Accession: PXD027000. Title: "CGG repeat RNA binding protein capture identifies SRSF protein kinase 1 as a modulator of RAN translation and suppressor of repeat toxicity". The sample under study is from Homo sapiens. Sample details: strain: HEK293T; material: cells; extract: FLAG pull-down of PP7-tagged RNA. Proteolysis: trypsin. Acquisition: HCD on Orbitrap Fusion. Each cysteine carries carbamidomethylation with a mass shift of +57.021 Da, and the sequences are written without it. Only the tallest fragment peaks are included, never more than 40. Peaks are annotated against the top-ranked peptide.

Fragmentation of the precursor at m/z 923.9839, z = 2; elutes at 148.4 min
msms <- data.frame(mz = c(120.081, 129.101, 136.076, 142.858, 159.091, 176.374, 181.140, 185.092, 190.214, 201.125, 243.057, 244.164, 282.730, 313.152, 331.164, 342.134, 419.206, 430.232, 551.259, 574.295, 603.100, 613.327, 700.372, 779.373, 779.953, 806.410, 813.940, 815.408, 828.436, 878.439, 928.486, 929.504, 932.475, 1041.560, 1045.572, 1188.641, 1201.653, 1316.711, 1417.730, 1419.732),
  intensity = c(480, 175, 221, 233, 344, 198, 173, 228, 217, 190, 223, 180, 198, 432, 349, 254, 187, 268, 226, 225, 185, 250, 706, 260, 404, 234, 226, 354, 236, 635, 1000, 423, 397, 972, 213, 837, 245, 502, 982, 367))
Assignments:
y(1)	181.14
y(5)	700.37
y(6)	815.41
y(7)	928.49
y(8)	1041.56
y(9)	1188.64
y(10)	1316.71
y(11)	1417.73
b(3)	331.16
b(4)	430.23
b(7)	806.41
y(13)-H2O++	813.94
b(2)-H2O	185.09
b(3)-H2O	313.15
internal VT	201.13
immonium F	120.08
immonium Y	136.08
Best match: TTQVTQFILDNYIER[Label:13C(6)]
Estimated confidence: very high
Modifications: a heavy SILAC label on R15 | Matched intensity: 57% | Backbone bonds with an ion: 9 of 14 | Species: Homo sapiens | Neutral mass: 1845.953 Da | Order not fixed by the main ion series: T1-Q3, N11-E14